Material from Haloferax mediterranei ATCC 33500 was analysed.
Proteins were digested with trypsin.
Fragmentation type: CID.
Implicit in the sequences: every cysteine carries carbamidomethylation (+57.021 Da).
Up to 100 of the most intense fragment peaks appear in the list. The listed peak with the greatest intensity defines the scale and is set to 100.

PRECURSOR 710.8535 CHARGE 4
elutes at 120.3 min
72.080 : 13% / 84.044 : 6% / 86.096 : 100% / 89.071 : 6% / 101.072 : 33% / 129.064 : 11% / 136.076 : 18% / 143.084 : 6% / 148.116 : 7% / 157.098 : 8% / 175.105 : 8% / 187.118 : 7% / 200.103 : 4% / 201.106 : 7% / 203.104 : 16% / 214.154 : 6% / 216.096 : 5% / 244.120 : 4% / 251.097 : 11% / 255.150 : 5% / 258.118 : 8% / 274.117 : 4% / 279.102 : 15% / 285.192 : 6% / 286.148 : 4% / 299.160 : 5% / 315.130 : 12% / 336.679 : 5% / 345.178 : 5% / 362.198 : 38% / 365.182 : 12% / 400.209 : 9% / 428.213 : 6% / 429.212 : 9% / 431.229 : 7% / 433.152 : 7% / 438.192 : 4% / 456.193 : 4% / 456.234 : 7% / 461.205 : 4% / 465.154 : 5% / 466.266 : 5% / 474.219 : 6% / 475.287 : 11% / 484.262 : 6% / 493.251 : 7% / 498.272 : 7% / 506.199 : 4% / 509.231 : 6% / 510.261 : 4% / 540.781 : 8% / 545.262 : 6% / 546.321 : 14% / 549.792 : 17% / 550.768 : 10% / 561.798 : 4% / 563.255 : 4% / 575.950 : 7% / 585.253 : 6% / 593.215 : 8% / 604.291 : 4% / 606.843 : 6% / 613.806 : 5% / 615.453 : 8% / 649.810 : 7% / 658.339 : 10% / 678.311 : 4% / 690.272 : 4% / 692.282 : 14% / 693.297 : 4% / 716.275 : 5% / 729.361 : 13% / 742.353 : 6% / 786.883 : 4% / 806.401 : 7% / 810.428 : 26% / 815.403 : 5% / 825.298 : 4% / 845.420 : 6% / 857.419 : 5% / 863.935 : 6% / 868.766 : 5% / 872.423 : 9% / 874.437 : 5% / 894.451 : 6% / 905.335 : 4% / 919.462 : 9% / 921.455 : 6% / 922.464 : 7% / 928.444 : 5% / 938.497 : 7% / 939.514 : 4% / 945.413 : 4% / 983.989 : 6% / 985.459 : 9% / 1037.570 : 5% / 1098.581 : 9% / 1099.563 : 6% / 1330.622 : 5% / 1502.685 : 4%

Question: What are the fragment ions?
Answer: 72.080 imm(V), 84.044 imm(E-H2O), 86.096 imm(L/I), 101.072 imm(Q), 136.076 imm(Y), 175.105 a2+, 200.103 int(GAA), 203.104 b2+, 315.130 int(GAAD), 345.178 b4+, 362.198 y3+, 474.219 b5+, 475.287 y4+, 545.262 b6+, 546.321 y5+, 649.810 y11-NH3++, 658.339 b7+, 742.353 y13-H2O++, 786.883 y14++, 806.401 y15-H2O++, 810.428 y7+, 815.403 y15++, 919.462 y17-H2O++, 921.455 y8-NH3+, 938.497 y8+, 983.989 y18-NH3++, 1037.570 y9+, 1098.581 b11+

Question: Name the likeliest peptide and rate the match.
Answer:
1. TTAAEALAQQLIGAADYDVQTYAISQK (highly likely)

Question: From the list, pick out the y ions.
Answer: y3, y4, y5, y7, y8, y9, y14 and y15.

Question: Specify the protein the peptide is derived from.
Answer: Small ribosomal subunit protein uS7 (rps7, I3R1G8), residues 167 to 193.

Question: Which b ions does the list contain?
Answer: b2, b4, b5, b6, b7 and b11.